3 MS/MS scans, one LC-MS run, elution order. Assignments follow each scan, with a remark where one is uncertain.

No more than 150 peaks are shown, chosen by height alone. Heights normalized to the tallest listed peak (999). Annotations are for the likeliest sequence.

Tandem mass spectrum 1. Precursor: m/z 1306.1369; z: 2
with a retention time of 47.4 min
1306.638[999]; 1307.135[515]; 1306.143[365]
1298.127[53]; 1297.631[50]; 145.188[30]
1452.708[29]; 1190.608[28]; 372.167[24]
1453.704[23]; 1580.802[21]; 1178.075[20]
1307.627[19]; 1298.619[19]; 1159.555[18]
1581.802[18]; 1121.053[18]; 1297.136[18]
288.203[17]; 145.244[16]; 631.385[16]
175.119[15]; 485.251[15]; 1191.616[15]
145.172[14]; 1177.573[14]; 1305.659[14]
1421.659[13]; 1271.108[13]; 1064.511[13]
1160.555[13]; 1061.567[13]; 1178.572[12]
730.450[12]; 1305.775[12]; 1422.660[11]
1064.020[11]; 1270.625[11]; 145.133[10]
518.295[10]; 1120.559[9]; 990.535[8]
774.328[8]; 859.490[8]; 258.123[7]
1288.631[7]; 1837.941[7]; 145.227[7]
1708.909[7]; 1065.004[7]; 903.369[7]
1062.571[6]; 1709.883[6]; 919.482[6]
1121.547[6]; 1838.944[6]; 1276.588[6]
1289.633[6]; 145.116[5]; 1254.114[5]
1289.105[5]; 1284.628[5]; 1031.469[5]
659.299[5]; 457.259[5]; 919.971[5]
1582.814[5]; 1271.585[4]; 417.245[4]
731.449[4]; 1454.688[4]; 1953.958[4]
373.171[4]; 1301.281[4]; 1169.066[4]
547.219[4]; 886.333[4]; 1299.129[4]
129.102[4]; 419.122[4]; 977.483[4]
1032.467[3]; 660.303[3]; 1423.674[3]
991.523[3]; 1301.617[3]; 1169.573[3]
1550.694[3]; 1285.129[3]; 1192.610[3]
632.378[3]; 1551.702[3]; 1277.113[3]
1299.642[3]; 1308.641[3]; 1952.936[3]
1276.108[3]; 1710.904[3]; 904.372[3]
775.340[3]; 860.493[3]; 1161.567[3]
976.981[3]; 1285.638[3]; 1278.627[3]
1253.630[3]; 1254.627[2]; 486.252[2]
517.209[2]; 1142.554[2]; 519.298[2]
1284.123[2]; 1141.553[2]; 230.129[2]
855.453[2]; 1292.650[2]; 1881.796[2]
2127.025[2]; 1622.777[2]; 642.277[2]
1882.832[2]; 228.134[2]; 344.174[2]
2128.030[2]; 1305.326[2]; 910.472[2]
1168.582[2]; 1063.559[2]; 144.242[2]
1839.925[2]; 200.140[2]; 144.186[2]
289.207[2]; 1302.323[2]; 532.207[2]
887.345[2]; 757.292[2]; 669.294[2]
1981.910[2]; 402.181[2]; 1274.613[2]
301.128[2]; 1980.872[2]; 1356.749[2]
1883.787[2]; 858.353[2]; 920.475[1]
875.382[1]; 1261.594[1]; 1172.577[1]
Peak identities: 175.119 is y(1)+ +R, 288.203 is y(2)+ +L, 417.245 is y(3)+ +E, 518.295 is y(4)+ +T, 631.385 is y(5)+ +L, 730.450 is y(6)+ +V, 859.490 is y(7)+ +E, 990.535 is y(8)+ +M, 1061.567 is y(9)+ +A, 1190.608 is y(10)+ +E, 1452.708 is y(12)+ +FD, 1580.802 is y(13)+ +K, 1708.909 is y(14)+ +K, 1837.941 is y(15)+ +E, 919.482 is y(15)++, 1952.936 is y(16)+ +D, 976.981 is y(16)++, 2127.025 is y(17)+ +C[+71.0371], 1064.020 is y(17)++, 1120.559 is y(18)++ +L, 1177.573 is y(19)++ +N, 1270.625 is y(20)++ +W, 258.123 is b(2)+ +AW, 372.167 is b(3)+ +N, 485.251 is b(4)+ +L, 659.299 is b(5)+ +C[+71.0371], 774.328 is b(6)+ +D, 903.369 is b(7)+ +E, 1031.469 is b(8)+ +K, 1159.555 is b(9)+ +K, 1421.659 is b(11)+ +FD, 1550.694 is b(12)+ +E, 1881.796 is b(15)+ +AME, 1980.872 is b(16)+ +V, 910.472 is y(15)-H2O++, 1168.582 is y(19)-H2O++, 1169.066 is y(19)-NH3++, 1261.594 is y(20)-H2O++, 642.277 is b(5)-NH3+, 757.292 is b(6)-NH3+, 886.333 is b(7)-NH3+, 1141.553 is b(9)-H2O+, 1142.554 is b(9)-NH3+, 1288.631 is b(10)-H2O+, 230.129 is a(2)+, 344.174 is a(3)+, 457.259 is a(4)+, 1297.136 is precursor-H2O++, 1297.631 is precursor-NH3++, 200.140 is NL-CO internal, 228.134 is NL internal, 301.128 is WN internal, 373.171 is DEK internal, 402.181 is NLC[+71.0371] internal, 419.122 is C[+71.0371]DE internal, 517.209 is NLC[+71.0371]D internal, 519.298 is KKFD internal, 532.207 is LC[+71.0371]DE internal, 547.219 is C[+71.0371]DEK internal, 289.207 is y(2)+ 13C, 486.252 is b(4)+ 13C, 660.303 is b(5)+ 13C, 731.449 is y(6)+ 13C, 860.493 is y(7)+ 13C, 887.345 is b(7)-NH3+ 13C, 904.372 is b(7)+ 13C, 977.483 is y(16)++ 13C, 1032.467 is b(8)+ 13C, 1062.571 is y(9)+ 13C, 1121.053 is y(18)++ 13C, 1121.547 is y(18)++ 13C2, 1160.555 is b(9)+ 13C, 1161.567 is b(9)+ 13C2, 1169.573 is y(19)-NH3++ 13C, 1178.075 is y(19)++ 13C, 1178.572 is y(19)++ 13C2, 1191.616 is y(10)+ 13C, 1192.610 is y(10)+ 13C2, 1289.633 is b(10)-H2O+ 13C, 1298.127 is precursor-NH3++ 13C, 1298.619 is precursor-NH3++ 13C2, 1299.129 is precursor-NH3++ 13C3, 1422.660 is b(11)+ 13C, 1423.674 is b(11)+ 13C2, 1453.704 is y(12)+ 13C, 1551.702 is b(12)+ 13C, 1581.802 is y(13)+ 13C, 1582.814 is y(13)+ 13C2, 1838.944 is y(15)+ 13C, 2128.030 is y(17)+ 13C
Candidates:
#1 AWNLC[+71.0371]DEKKFDEAMEVLTELR (90%)
Chemical formula: C114H179N29O37S2
Theoretical neutral mass: 2610.2458 Da
Matched intensity: 26%
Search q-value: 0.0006
Source protein: Uncharacterized protein (Amuc_1473, B2UL22)
Organism: Akkermansia muciniphila
Residues whose order the peaks leave open: F10-D11

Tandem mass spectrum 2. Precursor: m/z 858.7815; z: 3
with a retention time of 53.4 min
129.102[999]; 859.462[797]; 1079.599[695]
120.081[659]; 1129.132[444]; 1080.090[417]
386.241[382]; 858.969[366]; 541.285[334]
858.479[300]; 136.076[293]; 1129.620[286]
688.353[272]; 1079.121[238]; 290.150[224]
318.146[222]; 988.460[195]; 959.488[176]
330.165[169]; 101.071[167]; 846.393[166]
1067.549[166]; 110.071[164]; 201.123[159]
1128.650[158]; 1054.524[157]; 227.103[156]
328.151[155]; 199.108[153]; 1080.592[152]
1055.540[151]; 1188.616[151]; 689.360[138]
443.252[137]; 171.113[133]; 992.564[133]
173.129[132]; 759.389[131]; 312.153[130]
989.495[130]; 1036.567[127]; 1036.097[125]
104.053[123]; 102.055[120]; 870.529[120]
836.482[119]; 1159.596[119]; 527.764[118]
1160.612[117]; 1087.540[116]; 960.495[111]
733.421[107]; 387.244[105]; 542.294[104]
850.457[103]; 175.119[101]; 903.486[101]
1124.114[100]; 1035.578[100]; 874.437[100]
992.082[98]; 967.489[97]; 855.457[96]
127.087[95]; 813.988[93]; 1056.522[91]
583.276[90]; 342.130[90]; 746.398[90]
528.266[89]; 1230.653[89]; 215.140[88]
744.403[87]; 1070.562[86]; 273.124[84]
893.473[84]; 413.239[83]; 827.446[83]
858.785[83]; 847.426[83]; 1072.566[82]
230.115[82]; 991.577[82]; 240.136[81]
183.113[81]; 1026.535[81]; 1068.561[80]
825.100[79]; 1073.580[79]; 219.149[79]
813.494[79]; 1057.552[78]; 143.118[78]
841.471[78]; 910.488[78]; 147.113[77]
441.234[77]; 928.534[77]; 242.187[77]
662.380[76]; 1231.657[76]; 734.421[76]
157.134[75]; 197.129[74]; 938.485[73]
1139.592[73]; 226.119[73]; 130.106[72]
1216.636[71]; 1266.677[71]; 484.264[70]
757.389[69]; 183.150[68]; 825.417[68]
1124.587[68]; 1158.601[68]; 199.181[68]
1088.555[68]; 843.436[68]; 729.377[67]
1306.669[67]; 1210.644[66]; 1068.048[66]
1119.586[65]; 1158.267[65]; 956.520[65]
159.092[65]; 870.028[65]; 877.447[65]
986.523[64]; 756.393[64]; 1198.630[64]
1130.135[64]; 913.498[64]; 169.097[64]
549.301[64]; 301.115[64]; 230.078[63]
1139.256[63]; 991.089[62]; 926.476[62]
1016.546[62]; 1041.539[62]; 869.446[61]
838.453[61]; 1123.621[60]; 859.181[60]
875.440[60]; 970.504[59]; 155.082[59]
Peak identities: 147.113 is y(1)+ +K, 386.241 is y(4)+ +PAA, 846.393 is y(8)+, 959.488 is y(9)+ +L, 1072.566 is y(10)+ +I, 1159.596 is y(11)+ +S, 1230.653 is y(12)+ +A, 744.403 is y(14)++ +Q[+0.9840]K, 967.489 is y(18)++, 1067.549 is y(20)++ +SL, 1188.616 is y(22)++ +EL, 199.108 is b(2)+ +TP, 328.151 is b(3)+ +E, 441.234 is b(4)+ +L, 756.393 is b(7)+ +SLD, 1087.540 is b(10)+ +SIM, 129.102 is y(1)-H2O+, 201.123 is y(2)-NH3+, 938.485 is b(9)-H2O+, 171.113 is a(2)+, 413.239 is a(4)+, 102.055 is imm(E), 104.053 is imm(M), 130.106 is y(1)-H2O+ 13C, 387.244 is y(4)+ 13C, 960.495 is y(9)+ 13C, 1068.048 is y(20)++ 13C, 1231.657 is y(12)+ 13C
Candidates:
#1 TPELSLDSIMQ[+0.9840]KASILCDEIPAAK (65%)
#2 TPELSLDSIMQKASILCDEIPAAK via the M+1 peak (25%)
The extra dalton could be deamidation or an isotope peak.
Source protein: Transporter, hydrophobe/amphiphile efflux-1 (HAE1) family (Amuc_2030, B2UP69)
Organism: Akkermansia muciniphila

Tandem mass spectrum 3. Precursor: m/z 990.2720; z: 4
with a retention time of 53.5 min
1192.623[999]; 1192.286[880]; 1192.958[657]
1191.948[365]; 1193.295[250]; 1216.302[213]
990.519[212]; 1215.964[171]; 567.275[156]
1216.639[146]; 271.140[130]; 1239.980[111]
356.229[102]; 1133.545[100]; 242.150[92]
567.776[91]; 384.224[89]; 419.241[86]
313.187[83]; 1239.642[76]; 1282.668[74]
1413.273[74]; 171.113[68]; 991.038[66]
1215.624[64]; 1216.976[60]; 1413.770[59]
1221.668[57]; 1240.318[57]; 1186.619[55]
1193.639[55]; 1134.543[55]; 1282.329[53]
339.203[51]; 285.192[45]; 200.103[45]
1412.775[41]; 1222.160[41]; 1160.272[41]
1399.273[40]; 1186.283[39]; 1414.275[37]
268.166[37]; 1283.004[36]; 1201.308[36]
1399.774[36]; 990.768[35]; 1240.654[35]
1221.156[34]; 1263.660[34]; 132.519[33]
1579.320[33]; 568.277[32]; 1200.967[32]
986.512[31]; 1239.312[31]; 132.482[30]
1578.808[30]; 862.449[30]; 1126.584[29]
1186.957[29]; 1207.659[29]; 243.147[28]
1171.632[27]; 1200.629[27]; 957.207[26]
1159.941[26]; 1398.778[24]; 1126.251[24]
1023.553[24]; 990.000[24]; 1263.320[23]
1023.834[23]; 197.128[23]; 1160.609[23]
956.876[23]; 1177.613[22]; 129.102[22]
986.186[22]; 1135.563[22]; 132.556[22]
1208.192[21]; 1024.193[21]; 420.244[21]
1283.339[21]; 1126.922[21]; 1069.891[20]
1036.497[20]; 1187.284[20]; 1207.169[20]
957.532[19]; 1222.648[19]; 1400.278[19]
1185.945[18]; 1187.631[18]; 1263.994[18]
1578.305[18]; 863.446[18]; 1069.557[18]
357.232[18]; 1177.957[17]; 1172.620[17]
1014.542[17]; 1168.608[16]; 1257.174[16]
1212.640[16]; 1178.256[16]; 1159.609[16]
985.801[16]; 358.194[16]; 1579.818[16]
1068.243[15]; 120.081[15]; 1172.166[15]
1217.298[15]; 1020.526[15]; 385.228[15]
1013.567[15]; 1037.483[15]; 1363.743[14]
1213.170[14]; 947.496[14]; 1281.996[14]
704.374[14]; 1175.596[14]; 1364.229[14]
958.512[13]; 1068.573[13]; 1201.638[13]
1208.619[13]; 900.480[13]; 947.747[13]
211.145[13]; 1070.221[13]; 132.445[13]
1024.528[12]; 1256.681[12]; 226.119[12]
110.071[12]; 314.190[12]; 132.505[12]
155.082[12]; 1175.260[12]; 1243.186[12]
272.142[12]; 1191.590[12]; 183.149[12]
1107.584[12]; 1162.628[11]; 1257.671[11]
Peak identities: none made
Candidates: no reliable match

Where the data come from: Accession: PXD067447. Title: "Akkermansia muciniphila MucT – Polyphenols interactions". Biological source: Akkermansia muciniphila ATCC BAA-835. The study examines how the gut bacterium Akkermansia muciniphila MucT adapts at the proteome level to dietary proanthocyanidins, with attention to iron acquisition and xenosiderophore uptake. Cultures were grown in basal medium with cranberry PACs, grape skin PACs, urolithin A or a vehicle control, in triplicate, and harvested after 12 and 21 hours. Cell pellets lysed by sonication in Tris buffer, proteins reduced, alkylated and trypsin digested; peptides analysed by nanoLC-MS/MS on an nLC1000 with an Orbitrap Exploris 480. The sample: strain: MucT (ATCC BAA-835); material: cells; medium: basal medium; treatment: vehicle control; time: 12 h. Digestion: trypsin. Note that the data were acquired on Orbitrap Exploris 480 with HCD fragmentation.